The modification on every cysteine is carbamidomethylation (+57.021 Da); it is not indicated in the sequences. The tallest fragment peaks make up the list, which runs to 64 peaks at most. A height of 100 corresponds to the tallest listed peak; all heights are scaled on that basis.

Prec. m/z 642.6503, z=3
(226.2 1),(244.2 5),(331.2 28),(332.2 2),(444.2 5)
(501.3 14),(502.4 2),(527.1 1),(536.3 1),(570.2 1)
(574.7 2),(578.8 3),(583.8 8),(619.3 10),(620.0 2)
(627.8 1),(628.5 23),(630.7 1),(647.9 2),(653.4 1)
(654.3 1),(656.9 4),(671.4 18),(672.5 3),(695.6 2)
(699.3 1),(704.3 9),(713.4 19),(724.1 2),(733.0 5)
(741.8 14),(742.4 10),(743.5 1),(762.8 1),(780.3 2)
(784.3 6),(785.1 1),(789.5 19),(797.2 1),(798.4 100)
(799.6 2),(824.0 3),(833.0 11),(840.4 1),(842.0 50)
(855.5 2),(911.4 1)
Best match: TN(deam)GHQDSVACLAGLGISPK
How sure: fair, 80%
Also possible: TNGHQ(deam)DSVACLAGLGISPK - speculative, 10%
The fragments leave the site open.
Observed mass: 1924.929 Da
Annotation, taking the likeliest candidate: 244.2 y2+ | 331.2 y3+ | 444.2 y4+ | 501.3 y5+ | 671.4 y7+ | 742.4 y8+ | 911.4 b9+ | 656.9 b13++ | 713.4 b14++ | 741.8 b15++ | 798.4 b16++ | 842.0 b17++ | 583.8 b11-H2O++ | 619.3 b12-H2O++ | 647.9 b13-H2O++ | 704.3 b14-H2O++ | 733.0 b15-H2O++ | 789.5 b16-H2O++ | 833.0 b17-H2O++ | 628.5 b12++ or y13-NH3++ | 502.4 y5+ isotope | 672.5 y7+ isotope | 743.5 y8+ isotope

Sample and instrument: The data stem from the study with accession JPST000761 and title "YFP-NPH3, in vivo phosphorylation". Source organism: Arabidopsis thaliana. Sample conditions: genotype: transgenic YFP-NPH3; extract: GFP-Trap immunoprecipitate. Proteolytic enzyme: trypsin. Spectra were acquired on LTQ Orbitrap. Fragment m/z values are accurate only to about 0.5.